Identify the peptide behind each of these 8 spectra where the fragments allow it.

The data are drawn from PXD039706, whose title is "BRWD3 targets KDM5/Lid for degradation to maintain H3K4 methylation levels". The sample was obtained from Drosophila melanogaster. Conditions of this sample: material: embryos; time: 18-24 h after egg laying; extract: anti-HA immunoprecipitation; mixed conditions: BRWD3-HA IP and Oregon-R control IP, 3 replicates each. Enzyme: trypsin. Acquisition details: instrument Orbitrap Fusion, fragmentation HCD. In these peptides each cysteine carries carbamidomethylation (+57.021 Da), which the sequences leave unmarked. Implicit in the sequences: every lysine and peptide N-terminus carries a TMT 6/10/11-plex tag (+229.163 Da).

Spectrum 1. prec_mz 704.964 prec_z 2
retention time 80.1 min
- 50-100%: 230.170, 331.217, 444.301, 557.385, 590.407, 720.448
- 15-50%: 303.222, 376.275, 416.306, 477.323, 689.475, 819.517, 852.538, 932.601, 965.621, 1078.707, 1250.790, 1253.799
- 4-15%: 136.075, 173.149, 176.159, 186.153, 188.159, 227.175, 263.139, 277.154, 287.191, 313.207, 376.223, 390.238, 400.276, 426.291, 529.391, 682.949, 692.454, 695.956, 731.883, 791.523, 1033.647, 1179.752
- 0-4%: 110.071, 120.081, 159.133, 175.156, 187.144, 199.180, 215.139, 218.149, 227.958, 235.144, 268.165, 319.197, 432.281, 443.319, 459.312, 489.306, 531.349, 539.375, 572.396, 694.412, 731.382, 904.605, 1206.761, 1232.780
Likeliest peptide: TIIYVLTK, secure, 99%
Fragment annotation: 136.075 [Imm-Y], 187.144 [int(LT-CO)], 199.180 [int(II-CO)], 215.139 [int(LT)], 227.175 [int(II)], 230.170 [cleaved tag], 235.144 [int(YV-CO)], 263.139 [int(YV)], 277.154 [int(IY)], 303.222 [a1+], 331.217 [b1+], 376.223 [int(IYV)], 376.275 [y1+], 390.238 [int(IIY)], 416.306 [a2+], 426.291 [b2-H2O+], 444.301 [b2+], 459.312 [y2-H2O+], 477.323 [y2+], 489.306 [int(IIYV)], 529.391 [a3+], 531.349 [y7-NH3++], 539.375 [b3-H2O+], 557.385 [b3+], 572.396 [y3-H2O+], 590.407 [y3+], 689.475 [y4+], 692.454 [a4+], 695.956 [precursor-H2O++], 720.448 [b4+], 791.523 [a5+], 819.517 [b5+], 852.538 [y5+], 904.605 [a6+], 932.601 [b6+], 965.621 [y6+], 1033.647 [b7+], 1078.707 [y7+]

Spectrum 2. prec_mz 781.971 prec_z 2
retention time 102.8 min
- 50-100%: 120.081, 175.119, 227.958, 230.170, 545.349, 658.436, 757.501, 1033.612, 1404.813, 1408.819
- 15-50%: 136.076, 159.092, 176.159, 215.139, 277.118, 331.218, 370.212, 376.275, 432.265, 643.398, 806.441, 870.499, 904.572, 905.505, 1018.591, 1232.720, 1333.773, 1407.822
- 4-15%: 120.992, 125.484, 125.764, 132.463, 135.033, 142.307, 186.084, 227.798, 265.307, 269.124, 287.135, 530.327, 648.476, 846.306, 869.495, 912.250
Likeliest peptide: TTLLVFEILER, secure, 99%
Fragment annotation: 120.081 [Imm-F], 175.119 [y1+], 215.139 [int(TL)], 230.170 [cleaved tag], 277.118 [int(FE)], 287.135 [y2-NH3+], 331.218 [b1+], 432.265 [b2+], 530.327 [y4+], 545.349 [b3+], 658.436 [b4+], 757.501 [b5+], 806.441 [y6+], 904.572 [b6+], 905.505 [y7+], 1018.591 [y8+], 1033.612 [b7+], 1232.720 [y10+]

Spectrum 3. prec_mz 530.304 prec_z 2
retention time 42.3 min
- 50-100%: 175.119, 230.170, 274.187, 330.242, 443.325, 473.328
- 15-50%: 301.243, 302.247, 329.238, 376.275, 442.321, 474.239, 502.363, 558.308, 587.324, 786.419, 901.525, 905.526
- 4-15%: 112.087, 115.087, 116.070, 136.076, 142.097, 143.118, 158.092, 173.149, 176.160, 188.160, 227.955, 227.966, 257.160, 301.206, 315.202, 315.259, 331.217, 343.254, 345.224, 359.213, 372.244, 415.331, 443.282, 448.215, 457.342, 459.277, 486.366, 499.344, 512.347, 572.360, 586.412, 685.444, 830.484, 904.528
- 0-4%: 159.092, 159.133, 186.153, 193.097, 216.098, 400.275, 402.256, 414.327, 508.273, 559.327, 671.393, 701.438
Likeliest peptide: AAADLDVR, secure, 99%
Fragment annotation: 112.087 [Imm-R-NH3], 158.092 [y1-NH3+], 175.119 [y1+], 230.170 [cleaved tag], 257.160 [y2-NH3+], 274.187 [y2+], 301.206 [b1+], 372.244 [b2+], 443.282 [b3+], 558.308 [b4+], 671.393 [b5+], 786.419 [b6+]

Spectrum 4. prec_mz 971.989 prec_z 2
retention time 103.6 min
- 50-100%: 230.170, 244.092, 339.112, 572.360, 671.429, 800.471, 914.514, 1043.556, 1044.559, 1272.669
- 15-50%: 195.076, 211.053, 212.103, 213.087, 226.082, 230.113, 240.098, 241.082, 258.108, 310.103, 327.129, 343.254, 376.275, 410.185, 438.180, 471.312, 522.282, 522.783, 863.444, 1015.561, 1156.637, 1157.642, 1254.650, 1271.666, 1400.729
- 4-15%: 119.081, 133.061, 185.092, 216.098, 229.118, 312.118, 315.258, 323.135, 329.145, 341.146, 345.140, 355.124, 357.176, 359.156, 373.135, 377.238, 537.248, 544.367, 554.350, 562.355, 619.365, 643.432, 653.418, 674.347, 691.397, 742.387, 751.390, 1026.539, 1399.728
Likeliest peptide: FIEAVSFMDEVAAER, uncertain, 60%
Fragment annotation: 230.170 [cleaved tag], 377.238 [b1+], 619.365 [b3+], 674.347 [y6+]

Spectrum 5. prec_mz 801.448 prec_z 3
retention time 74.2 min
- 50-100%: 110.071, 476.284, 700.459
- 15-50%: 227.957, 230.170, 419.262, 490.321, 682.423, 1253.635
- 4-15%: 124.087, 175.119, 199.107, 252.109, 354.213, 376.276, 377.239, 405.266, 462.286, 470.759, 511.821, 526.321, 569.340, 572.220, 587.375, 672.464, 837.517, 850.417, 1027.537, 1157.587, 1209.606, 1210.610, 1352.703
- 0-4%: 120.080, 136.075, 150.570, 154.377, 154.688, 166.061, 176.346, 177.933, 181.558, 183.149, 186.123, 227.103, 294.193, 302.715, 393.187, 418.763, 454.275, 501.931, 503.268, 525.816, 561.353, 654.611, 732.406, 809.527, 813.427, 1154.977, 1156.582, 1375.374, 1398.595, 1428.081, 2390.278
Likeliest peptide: FIPIHNVVPEETDLPTPVR, secure, 99%
Fragment annotation: 110.071 [Imm-H], 120.080 [Imm-F], 175.119 [y1+], 186.123 [y3++], 199.107 [int(PT)], 227.103 [int(PE)], 230.170 [cleaved tag], 252.109 [int(HN)], 354.213 [y3-NH3+], 377.239 [b1+], 419.262 [b5++], 454.275 [y4-H2O+], 476.284 [b6++], 490.321 [b2+], 525.816 [b7++], 569.340 [y5+], 572.220 [int(PEETD)], 587.375 [b3+], 672.464 [a4+], 682.423 [y6+], 700.459 [b4+], 809.527 [a5+], 837.517 [b5+], 1027.537 [y9+], 1156.582 [y10+], 1157.587 [y10+ iso1], 1253.635 [y11+], 1352.703 [y12+]

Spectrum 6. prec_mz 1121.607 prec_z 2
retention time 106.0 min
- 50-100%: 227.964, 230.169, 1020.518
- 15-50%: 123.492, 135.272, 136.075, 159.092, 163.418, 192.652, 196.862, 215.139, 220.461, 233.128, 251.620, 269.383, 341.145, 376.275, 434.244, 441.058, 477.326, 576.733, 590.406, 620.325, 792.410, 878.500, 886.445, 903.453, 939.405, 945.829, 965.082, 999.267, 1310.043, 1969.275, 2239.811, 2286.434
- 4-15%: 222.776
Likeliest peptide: NFETALDVFEQEITK, probable, 90%
Fragment annotation: 230.169 [cleaved tag], 376.275 [y1+], 477.326 [y2+], 590.406 [y3+], 620.325 [b3+], 792.410 [b5+], 1020.518 [b7+]

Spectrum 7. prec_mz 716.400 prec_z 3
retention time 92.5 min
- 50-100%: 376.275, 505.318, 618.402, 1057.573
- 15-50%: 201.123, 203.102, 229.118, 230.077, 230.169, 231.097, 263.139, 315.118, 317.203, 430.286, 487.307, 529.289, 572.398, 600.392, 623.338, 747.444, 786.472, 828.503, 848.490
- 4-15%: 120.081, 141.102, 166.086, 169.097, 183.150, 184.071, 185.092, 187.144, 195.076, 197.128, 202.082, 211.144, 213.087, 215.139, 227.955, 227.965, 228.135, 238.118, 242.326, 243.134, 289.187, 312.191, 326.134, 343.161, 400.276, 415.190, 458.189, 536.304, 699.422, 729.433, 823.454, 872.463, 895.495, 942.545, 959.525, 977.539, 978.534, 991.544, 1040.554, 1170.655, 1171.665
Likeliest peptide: SLGIDLNDLETEIEK, secure, 99%
Fragment annotation: 201.123 [int(ID-CO)], 202.082 [int(ND-CO)], 203.102 [int(ET-CO)], 213.087 [int(ET-H2O)], 215.139 [int(LE-CO)], 228.135 [int(LN)], 229.118 [int(ID)], 230.077 [int(ND)], 230.169 [cleaved tag], 231.097 [int(ET)], 243.134 [int(LE)], 317.203 [b1+], 343.161 [int(DLN)], 376.275 [y1+], 430.286 [b2+], 458.189 [int(DLND)], 487.307 [b3+], 505.318 [y2+], 572.398 [a4+], 600.392 [b4+], 618.402 [y3+], 729.433 [y4-H2O+], 747.444 [y4+], 828.503 [b6+], 848.490 [y5+], 942.545 [b7+], 959.525 [y6-H2O+], 977.539 [y6+], 978.534 [y6+ iso1], 1040.554 [b8-NH3+], 1057.573 [b8+], 1170.655 [b9+], 1171.665 [b9+ iso1]

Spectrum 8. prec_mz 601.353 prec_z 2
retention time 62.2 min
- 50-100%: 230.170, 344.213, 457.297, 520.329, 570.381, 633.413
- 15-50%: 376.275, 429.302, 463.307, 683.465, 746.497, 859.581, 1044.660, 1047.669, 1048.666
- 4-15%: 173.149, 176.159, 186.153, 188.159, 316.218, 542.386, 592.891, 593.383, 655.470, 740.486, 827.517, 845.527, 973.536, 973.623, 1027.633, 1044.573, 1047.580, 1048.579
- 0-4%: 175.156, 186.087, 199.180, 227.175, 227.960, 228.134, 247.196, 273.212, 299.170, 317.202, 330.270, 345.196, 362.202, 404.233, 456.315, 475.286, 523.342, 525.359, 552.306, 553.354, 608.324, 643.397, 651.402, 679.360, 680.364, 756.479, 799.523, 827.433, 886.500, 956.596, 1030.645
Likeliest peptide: SSFGAFK, favoured, 80%
Fragment annotation: 230.170 [cleaved tag], 317.202 [b1+], 376.275 [y1+], 404.233 [b2+], 523.342 [y2+], 608.324 [b4+], 651.402 [y4+], 679.360 [b5+]